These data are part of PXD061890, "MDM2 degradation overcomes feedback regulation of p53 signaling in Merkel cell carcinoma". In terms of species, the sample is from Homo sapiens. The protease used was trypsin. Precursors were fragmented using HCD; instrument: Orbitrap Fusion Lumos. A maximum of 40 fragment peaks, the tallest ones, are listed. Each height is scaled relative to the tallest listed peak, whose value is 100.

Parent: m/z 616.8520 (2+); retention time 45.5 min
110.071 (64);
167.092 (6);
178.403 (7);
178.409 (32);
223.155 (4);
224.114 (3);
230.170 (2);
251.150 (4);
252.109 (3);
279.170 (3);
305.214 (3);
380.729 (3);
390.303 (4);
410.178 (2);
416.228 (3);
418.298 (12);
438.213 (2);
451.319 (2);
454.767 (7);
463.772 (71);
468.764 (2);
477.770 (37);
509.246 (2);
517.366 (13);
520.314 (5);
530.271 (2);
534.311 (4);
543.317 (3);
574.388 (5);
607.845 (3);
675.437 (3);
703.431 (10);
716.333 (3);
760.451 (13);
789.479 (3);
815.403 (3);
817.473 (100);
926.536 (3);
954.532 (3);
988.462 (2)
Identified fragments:
y2+: 279.170
y3+: 416.228
y5+: 530.271
y7+: 716.333
y8+: 815.403
b1+: 418.298
b2+: 517.366
b3+: 574.388
b4+: 703.431
b5+: 760.451
b6+: 817.473
b7+: 954.532
b7++: 477.770
b8++: 534.311
b7-H2O++: 468.764
a1+: 390.303
a4+: 675.437
a6+: 789.479
a7+: 926.536
prec-H2O++: 607.845
HL-CO internal: 223.155
HL internal: 251.150
GGH internal: 252.109
Imm-H: 110.071
intact tag: 305.214
Best candidate: (+304.21)-LVGEGGHLF - near certain
Chemical formula: C51[13C]7H90N12[15N]2O15 | Theoretical neutral mass: 1231.6886 Da | Precursor error: +0.7 ppm | Bond coverage: 8 of 8 | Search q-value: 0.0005 | Protein: Ribosomal oxygenase 1 (RIOX1, Q9H6W3) | Protein's organism: Homo sapiens | Neutral mass: 1231.689 Da | Termini: one end was not made by the enzyme